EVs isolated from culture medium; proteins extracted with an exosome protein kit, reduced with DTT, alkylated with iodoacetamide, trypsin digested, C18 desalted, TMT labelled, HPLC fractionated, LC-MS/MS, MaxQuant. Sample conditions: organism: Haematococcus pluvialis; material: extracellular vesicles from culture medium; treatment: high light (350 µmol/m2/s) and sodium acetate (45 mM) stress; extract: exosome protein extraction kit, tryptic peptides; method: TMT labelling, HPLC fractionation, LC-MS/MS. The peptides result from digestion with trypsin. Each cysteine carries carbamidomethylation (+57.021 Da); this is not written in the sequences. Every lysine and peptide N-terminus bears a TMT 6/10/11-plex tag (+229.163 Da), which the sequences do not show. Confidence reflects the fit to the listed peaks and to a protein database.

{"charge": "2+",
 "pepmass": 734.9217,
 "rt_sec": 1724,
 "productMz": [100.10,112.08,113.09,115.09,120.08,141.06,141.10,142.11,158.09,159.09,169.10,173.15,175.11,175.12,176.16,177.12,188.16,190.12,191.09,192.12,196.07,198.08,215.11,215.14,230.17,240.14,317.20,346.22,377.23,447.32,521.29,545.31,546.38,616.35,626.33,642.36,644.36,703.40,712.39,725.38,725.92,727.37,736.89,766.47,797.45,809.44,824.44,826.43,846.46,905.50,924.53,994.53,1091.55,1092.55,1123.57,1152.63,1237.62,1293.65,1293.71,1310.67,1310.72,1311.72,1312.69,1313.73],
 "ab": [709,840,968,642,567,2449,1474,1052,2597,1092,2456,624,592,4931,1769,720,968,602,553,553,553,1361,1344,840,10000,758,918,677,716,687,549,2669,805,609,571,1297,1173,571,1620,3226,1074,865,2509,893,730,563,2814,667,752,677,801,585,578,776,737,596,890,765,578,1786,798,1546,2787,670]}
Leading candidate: SLDASGYVAK
Chance of being right: 0.90
PTMs: only the fixed ones
Chemical formula: C60[13C]8H111N13[15N]2O20
Bonds covered: 6 of 9
Neutral mass: 1467.829 Da
Ion assignments: 230.17: tag ion, 317.20: b1, 447.32: y2, 545.31: b3, 546.38: y3, 616.35: b4, 725.92: precursor-18^2+, 766.47: y5, 924.53: y7, 1152.63: y9